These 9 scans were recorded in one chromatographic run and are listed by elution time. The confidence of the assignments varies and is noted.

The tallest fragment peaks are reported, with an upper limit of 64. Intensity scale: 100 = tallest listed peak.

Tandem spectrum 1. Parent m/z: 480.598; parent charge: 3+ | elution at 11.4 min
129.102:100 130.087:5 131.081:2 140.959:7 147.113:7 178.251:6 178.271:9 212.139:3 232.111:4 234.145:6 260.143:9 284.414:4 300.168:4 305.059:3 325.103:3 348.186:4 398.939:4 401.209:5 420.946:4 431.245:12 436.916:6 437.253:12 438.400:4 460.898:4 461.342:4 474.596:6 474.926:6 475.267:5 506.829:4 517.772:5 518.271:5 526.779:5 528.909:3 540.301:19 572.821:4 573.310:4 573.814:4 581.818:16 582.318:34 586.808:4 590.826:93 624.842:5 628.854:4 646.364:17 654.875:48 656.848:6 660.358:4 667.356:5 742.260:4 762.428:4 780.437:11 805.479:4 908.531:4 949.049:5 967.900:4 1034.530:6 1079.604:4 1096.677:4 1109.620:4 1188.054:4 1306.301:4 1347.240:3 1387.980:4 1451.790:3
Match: MKTGNKIRYNSK (99%)
Peak identities:
y1-18	129.10
y1-17	130.09
y1	147.11
y2	234.15
b2	260.14
int GNK	300.17
y3	348.19
y11^3+	436.92
precursor-18^3+	474.60
precursor-17^3+	474.93
y9^2+	540.30
y10-18^2+	581.82
y10-17^2+	582.32
y10^2+	590.83
y11-17^2+	646.36
y11^2+	654.88
y5	667.36
y6-18	762.43
y6	780.44
y7	908.53
y9	1079.60

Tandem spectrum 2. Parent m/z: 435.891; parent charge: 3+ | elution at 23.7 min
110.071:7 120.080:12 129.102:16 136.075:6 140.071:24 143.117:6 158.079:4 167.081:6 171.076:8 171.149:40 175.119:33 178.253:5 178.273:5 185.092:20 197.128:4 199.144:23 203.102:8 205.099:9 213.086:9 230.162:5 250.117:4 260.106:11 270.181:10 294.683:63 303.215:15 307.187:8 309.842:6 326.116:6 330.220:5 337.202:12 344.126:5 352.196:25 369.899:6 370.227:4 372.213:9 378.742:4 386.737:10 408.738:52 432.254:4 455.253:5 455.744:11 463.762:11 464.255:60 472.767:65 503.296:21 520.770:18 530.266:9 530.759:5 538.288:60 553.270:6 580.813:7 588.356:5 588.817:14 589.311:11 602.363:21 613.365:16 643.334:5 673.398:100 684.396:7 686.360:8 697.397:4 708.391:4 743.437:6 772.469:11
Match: ETMQIDERKR (99%)
Peak identities:
y1	175.12
a2	203.10
b2-18	213.09
y3^2+	230.16
int MQ	260.11
y4^2+	294.68
y2	303.22
b3-18	344.13
y5^2+	352.20
y6^2+	408.74
y7-18^2+	463.76
y7-17^2+	464.26
y7^2+	472.77
y8^2+	538.29
y4	588.36
y9^2+	588.82
y5-17	686.36

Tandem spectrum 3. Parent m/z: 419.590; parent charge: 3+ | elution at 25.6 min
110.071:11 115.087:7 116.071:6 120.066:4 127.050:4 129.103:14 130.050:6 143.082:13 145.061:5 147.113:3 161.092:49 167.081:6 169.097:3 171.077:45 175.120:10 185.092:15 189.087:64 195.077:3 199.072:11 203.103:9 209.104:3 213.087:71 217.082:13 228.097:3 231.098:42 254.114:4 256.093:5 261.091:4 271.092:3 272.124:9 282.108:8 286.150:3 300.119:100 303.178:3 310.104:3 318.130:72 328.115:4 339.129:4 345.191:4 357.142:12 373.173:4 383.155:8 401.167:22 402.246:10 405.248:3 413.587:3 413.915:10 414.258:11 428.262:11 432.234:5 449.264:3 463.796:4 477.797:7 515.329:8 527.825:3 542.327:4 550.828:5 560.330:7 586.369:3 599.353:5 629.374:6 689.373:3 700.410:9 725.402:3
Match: RIRTGSALVQR (90%)
Peak identities:
y1	175.12
y2-17	286.15
y2	303.18
y3	402.25
precursor-18^3+	413.59
precursor-17^3+	413.92
b8^2+	428.26
b9^2+	477.80
y4	515.33
y10^2+	550.83
y5	586.37
b7-17	725.40

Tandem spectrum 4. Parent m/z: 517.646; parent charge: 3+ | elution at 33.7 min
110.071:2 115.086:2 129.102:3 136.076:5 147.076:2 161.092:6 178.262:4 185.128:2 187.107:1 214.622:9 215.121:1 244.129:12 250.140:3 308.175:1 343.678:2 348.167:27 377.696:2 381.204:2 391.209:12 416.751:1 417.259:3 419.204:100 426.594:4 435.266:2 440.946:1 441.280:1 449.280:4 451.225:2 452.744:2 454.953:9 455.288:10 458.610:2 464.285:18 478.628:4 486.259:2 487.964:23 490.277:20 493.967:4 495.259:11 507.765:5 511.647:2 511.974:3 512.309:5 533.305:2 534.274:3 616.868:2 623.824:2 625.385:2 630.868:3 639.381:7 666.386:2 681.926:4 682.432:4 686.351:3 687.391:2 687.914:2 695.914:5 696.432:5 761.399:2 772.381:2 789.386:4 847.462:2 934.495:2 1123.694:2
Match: RRDAPAGRKVGLIAA (90%)
Peak identities:
y2	161.09
b3^2+	214.62
b4^2+	250.14
precursor-18^3+	511.65
precursor-17^3+	511.97
precursor-17^3+ iso1	512.31
b12-17^2+	630.87
b12^2+	639.38
y12	1123.69

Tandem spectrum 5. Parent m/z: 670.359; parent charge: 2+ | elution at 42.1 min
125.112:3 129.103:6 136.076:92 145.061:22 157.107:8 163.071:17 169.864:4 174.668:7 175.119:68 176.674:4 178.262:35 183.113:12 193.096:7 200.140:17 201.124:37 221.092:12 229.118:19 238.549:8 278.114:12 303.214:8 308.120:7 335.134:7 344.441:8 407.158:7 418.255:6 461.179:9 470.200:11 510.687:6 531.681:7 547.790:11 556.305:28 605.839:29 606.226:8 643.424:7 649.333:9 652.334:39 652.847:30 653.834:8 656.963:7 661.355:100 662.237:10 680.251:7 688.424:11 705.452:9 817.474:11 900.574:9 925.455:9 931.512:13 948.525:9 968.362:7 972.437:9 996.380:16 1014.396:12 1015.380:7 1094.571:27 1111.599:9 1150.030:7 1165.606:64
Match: EVYNEFVRKR (99%)
Peak identities:
imm(Y)	136.08
y1-18	157.11
y1	175.12
a2	201.12
b2	229.12
int YN	278.11
y2	303.21
int YNE	407.16
y8-17^2+	547.79
y8^2+	556.31
y9^2+	605.84
precursor-18^2+	661.36
y5-17	688.42
y5	705.45
y6-17	817.47
y7-17	931.51
y8-17	1094.57
y8	1111.60
b9	1165.61

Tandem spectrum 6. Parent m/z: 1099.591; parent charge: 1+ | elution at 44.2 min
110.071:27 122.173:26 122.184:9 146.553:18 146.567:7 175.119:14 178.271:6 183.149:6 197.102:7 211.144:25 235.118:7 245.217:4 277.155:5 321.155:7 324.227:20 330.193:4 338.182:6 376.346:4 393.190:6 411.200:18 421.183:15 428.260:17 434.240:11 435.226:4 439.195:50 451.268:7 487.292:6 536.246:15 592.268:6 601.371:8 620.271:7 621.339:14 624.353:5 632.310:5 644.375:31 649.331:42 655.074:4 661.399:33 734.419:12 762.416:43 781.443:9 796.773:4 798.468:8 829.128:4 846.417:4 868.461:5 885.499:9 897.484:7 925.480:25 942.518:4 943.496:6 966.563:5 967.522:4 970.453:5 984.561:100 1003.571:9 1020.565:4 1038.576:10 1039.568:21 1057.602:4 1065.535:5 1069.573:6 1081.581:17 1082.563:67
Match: DVSHPIIYR (99%)
Peak identities:
imm(H)	110.07
y1	175.12
int PI-28	183.15
int PI	211.14
int HP	235.12
int IY	277.16
int PII	324.23
y2	338.18
a4	411.20
b4-18	421.18
b4	439.20
y3	451.27
int PIIY	487.29
b5	536.25
a6	621.34
y5-17	644.38
b6	649.33
y5	661.40
a7	734.42
b7	762.42
y6-17	781.44
y6	798.47
y7-17	868.46
y7	885.50
a8	897.48
b8	925.48
y8	984.56
precursor-18	1081.58
precursor-17	1082.56

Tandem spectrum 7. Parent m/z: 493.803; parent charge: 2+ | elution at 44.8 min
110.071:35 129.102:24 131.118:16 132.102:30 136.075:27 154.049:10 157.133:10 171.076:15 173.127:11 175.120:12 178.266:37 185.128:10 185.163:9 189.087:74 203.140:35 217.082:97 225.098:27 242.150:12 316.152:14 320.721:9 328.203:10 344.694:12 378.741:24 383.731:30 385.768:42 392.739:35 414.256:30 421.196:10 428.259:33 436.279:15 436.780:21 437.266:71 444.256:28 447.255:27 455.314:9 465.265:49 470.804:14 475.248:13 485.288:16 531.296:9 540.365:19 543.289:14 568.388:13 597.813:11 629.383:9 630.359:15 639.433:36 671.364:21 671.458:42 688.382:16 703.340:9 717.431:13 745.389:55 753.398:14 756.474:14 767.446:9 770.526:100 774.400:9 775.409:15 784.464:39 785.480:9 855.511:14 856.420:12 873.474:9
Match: SEVARKLAL (98%)
Peak identities:
y1	132.10
y2-18	185.13
a2	189.09
y2	203.14
b2	217.08
b3	316.15
b7-18^2+	383.73
y7^2+	385.77
b7^2+	392.74
b8^2+	428.26
precursor-17^2+	485.29
b5	543.29
y6	671.46
a7	756.47
b7-17	767.45
y7	770.53
b7	784.46
b8	855.51

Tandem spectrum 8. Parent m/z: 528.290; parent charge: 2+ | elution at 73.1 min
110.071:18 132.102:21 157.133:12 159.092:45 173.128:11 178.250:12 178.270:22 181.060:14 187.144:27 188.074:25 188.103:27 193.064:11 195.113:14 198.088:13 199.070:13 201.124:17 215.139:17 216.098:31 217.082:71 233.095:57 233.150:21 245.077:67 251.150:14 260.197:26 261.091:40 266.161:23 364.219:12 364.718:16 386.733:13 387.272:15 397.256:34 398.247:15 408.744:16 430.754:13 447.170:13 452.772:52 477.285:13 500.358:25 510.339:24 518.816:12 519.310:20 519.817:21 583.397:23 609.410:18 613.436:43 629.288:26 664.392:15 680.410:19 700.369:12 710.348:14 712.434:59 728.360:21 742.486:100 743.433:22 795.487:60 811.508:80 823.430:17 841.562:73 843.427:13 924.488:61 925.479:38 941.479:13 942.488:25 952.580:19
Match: MEWVIHKL (99%)
Peak identities:
imm(H)	110.07
y1	132.10
imm(W)	159.09
a2	233.10
y2	260.20
b2	261.09
y3	397.26
y6^2+	398.25
b3	447.17
y4	510.34
y5	609.41
y6	795.49

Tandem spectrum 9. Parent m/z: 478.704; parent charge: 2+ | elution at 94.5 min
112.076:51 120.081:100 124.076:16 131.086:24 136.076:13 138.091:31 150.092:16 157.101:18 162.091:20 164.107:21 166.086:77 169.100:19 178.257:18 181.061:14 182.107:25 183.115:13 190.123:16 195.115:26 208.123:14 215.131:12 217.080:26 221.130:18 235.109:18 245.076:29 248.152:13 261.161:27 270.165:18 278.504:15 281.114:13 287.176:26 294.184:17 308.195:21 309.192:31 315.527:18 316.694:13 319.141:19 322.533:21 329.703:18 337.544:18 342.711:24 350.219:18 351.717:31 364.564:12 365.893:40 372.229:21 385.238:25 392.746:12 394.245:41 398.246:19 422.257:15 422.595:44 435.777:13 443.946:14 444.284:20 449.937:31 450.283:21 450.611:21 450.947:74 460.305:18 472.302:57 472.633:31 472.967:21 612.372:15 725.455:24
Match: DEFGNLDF (65%)
Peak identities:
imm(F)	120.08
y1	166.09
a2	217.08
b2	245.08
y2	281.11

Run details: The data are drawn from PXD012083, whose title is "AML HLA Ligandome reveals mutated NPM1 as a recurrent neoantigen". Organism(s): Homo sapiens. The sample: clinical group: acute myeloid leukemia; extract: HLA-bound peptides (immunoprecipitation). Enzyme: none (no digestion step). Note that fragmentation was by HCD.